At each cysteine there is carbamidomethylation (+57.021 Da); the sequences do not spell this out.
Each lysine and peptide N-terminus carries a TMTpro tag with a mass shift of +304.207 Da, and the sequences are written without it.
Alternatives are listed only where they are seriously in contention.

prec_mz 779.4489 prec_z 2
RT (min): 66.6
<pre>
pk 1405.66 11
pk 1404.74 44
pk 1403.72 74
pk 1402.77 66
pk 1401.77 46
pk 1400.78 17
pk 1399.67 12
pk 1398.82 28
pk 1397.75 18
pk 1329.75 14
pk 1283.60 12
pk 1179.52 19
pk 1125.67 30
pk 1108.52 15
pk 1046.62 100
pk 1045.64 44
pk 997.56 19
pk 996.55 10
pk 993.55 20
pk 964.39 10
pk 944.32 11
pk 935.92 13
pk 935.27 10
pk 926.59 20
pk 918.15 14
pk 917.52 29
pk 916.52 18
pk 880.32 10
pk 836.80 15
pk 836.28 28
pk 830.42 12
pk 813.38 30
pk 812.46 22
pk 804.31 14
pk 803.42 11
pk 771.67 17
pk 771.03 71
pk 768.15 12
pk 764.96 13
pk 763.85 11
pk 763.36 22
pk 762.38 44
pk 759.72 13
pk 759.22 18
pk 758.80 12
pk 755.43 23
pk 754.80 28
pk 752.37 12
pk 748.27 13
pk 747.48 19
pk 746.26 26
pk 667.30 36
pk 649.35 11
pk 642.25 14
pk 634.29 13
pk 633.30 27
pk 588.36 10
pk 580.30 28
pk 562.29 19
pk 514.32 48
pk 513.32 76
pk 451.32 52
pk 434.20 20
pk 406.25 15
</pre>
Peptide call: EQALGLEPALGR
Reliability: 0.99
Formula: C62[13C]7H117N17[15N]2O21; Calculated monoisotopic mass: 1556.8847 Da; Precursor mass error: -0.9 ppm; Matched intensity: 20%; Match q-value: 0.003; Taxon: Homo sapiens; Precursor neutral mass: 1556.883 Da; Order taken from the database: P8-R12
Labelled peaks:
406.25	a1+
434.20	b1+
513.32	y5+
562.29	b2+
633.30	b3+
634.29	b3+ iso1
642.25	y6+
755.43	y7+
803.42	b5+
812.46	y8+
916.52	b6+
996.55	y10+
1045.64	b7+

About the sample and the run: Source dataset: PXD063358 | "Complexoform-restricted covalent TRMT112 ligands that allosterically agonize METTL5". The specimen is from Homo sapiens. Sample conditions: strain: Ramos; material: cells; extract: streptavidin enrichment of probe-labelled proteins (protein-directed ABPP); method: TMT multiplex, MS3, Orbitrap; multiplexed conditions: DMSO or competitors FWG-1A, FWG-1B, FWG-2A, FWG-2B (50 µM, 3 h) followed by alkyne probes FWG-3A, FWG-3B, FWG-4A, FWG-4B (10 µM, 1 h); fraction: 05. Proteins were digested with trypsin. Fragmentation = CID. Fragment tolerance: 0.5 m/z.